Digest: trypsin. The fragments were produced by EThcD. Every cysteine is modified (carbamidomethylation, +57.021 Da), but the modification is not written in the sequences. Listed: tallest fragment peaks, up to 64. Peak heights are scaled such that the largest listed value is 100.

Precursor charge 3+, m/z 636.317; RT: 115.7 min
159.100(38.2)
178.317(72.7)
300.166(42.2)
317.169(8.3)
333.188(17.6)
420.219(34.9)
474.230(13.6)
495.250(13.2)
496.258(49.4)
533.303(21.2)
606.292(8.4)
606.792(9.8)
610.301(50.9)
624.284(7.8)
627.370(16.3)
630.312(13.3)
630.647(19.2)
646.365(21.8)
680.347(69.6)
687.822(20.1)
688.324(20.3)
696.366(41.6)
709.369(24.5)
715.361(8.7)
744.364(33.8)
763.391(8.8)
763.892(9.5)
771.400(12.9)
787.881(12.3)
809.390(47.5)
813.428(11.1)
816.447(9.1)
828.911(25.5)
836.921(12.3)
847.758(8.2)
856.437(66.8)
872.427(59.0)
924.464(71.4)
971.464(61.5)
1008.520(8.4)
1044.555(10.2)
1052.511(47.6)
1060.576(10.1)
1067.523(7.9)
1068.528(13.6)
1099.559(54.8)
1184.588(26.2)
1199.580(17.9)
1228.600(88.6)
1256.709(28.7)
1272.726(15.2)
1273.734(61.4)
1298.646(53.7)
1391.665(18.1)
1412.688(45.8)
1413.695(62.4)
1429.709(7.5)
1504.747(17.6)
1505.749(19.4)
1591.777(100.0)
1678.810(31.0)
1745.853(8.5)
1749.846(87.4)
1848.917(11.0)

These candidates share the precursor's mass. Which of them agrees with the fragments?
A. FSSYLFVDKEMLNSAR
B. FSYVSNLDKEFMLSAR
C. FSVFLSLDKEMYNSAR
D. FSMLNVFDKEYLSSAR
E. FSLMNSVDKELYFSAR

Option D, FSMLNVFDKEYLSSAR.

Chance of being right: 0.99
Ions assigned: 333.188 [y(3)]; 420.219 [y(4)]; 533.303 [y(5)]; 696.366 [y(6)]; 1068.528 [y(9)]; 771.400 [y(13)++]; 836.921 [y(14)++]; 159.100 [z(1)]; 317.169 [z(3)]; 680.347 [z(6)]; 809.390 [z(7)]; 1052.511 [z(9)]; 1199.580 [z(10)]; 1298.646 [z(11)]; 1412.688 [z(12)]; 763.391 [z(13)++]; 828.911 [z(14)++]; 872.427 [z(15)++]; 606.292 [b(10)++]; 687.822 [b(11)++]; 744.364 [b(12)++]; 787.881 [b(13)++]; 496.258 [c(4)]; 610.301 [c(5)]; 709.369 [c(6)]; 856.437 [c(7)]; 971.464 [c(8)]; 1099.559 [c(9)]; 1228.600 [c(10)]; 1391.665 [c(11)]; 1504.747 [c(12)]; 1591.777 [c(13)]; 1678.810 [c(14)]; 1749.846 [c(15)]; 1413.695 [z(12)+H]; 495.250 [c(4)-H]; 630.312 [precursor-H2O+++]; 606.792 [b(10)++ M+1]; 630.647 [precursor-H2O+++ M+1]; 688.324 [b(11)++ M+1]; 763.892 [z(13)++ M+1]; 1505.749 [c(12) M+1]